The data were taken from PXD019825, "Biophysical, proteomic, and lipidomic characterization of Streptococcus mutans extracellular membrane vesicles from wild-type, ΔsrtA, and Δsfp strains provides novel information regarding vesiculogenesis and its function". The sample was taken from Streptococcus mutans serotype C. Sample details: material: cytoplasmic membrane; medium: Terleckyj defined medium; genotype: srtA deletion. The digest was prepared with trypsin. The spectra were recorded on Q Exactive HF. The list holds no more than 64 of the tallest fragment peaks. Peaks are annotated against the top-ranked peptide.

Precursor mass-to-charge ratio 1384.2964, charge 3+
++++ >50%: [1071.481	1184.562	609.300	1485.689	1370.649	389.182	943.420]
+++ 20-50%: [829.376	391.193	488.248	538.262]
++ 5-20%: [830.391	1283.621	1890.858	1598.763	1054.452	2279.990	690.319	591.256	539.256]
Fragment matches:
391.193 → y3 +TDR
538.262 → y4 +F
609.300 → y5 +A
829.376 → y7 +GY
943.420 → y8 +N
1071.481 → y9 +Q
1184.562 → y10 +I
1283.621 → y11 +V
1370.649 → y12 +S
1485.689 → y13 +D
1598.763 → y14 +L
2279.990 → y21
591.256 → b5
690.319 → b6 +V
1054.452 → y9-NH3
389.182 → PQY internal
488.248 → PQYV internal
Interpretation: FAEWGVTDFEMAPQYVSSTDGSFLDSVIQNGYAFTDR 0.90
Formula: C187H264N44O62S
Theoretical neutral mass: 4149.8578 Da
Error: +2.3 ppm
Explained intensity: 94%
Backbone bonds with an ion: 14 of 36
Neutral mass: 4149.867 Da
Order not shown by the fragments: F1-G5, T7-V16, S17-F23, G31-Y32, T35-R37